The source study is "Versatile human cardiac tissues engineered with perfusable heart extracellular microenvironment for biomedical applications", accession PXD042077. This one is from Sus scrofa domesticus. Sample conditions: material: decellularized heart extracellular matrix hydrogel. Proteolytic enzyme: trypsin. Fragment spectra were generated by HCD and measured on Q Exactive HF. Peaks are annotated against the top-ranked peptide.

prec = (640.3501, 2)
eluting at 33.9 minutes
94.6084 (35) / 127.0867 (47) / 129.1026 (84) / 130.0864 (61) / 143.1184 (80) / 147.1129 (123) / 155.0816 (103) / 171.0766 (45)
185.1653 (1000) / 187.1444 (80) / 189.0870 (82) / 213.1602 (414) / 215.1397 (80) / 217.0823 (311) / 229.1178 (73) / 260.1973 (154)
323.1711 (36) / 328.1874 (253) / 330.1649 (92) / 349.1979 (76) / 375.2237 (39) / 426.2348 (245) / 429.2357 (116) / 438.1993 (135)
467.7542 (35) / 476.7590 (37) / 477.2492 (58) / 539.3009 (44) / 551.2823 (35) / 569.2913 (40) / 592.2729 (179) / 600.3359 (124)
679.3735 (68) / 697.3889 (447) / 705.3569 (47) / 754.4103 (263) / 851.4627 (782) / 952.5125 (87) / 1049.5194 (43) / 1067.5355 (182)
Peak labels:
- 185.1653: a2+
- 851.4627: y8+
- 697.3889: y6+
- 213.1602: b2+
- 217.0823: int(DT)
- 754.4103: y7+
- 328.1874: b3+
- 426.2348: y8++
- 1067.5355: y10+
- 592.2729: int(PGPPQD)
- 260.1973: y2+
- 438.1993: int(PPQD)
- 600.3359: y5+
- 147.1129: y1+
- 429.2357: b4+
- 155.0816: int(PG)
- 330.1649: int(LDT)
- 952.5125: y9+
- 129.1026: y1-H2O+
- 189.0870: int(DT-CO)
- 349.1979: y6++
- 229.1178: int(LD)
- 679.3735: y6-H2O+
- 130.0864: y1-NH3+
- 477.2492: int(PGPPQ)
- 127.0867: int(PG-CO)
- 1049.5194: y10-H2O+
- 375.2237: y3+
- 476.7590: y9++
- 323.1711: int(PPQ)
- 467.7542: y9-H2O++
- 551.2823: int(PPQDL)
Top candidate: VLDTPGPPQDLK
Conf.: near certain
Other candidates: none in contention
Theoretical neutral mass: 1278.6820 Da
Share of listed intensity explained: 93%
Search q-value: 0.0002
Measured neutral mass: 1278.686 Da
Order taken from the database: V1-L2, P8-Q9